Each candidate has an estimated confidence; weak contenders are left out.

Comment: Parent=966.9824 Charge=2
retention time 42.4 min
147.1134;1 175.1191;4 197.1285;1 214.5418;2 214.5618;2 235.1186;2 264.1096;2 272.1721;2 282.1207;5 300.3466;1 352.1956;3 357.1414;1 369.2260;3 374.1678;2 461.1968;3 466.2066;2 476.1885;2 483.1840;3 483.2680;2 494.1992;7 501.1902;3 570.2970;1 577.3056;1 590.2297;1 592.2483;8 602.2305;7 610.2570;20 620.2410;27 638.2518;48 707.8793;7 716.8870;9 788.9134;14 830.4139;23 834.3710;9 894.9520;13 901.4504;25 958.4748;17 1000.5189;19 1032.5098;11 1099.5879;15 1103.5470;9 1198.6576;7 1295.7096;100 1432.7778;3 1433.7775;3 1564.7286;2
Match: GSPDGSHPVVVAPYSGGPPR [confident, 99%]
Formula: C85H129N25O27 | Calculated monoisotopic mass: 1931.9490 Da | Precursor error: +0.7 ppm | Bond coverage: 14 of 19 | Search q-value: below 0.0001 | Organism: Mus musculus | Precursor neutral mass: 1931.950 Da | Order not fixed by the main ion series: G1-S2, P3-D4, G5-S6, P13-Y14
Interpreted peaks:
175.1191  y1
272.1721  y2
369.2260  y3
483.2680  y5
570.2970  y6
830.4139  y8
901.4504  y9
1000.5189  y10
1099.5879  y11
1198.6576  y12
1295.7096  y13
1432.7778  y14
716.8870  y14++
788.9134  y16++
894.9520  y18++
357.1414  b4
501.1902  b6
638.2518  b7
834.3710  b9
1032.5098  b11
1103.5470  b12
1564.7286  b17
352.1956  y3-NH3
707.8793  y14-H2O++
483.1840  b6-H2O
620.2410  b7-H2O
610.2570  a7
958.4748  p-NH3++
197.1285  int PV
235.1186  int HP
264.1096  int GSH-H2O
282.1207  int GSH
494.1992  int PDGSH
1433.7775  y14 isotope

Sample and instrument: Origin (species): Mus musculus. Proteins were cut into peptides with trypsin. Fragment spectra were generated by HCD and measured on Q Exactive HF-X.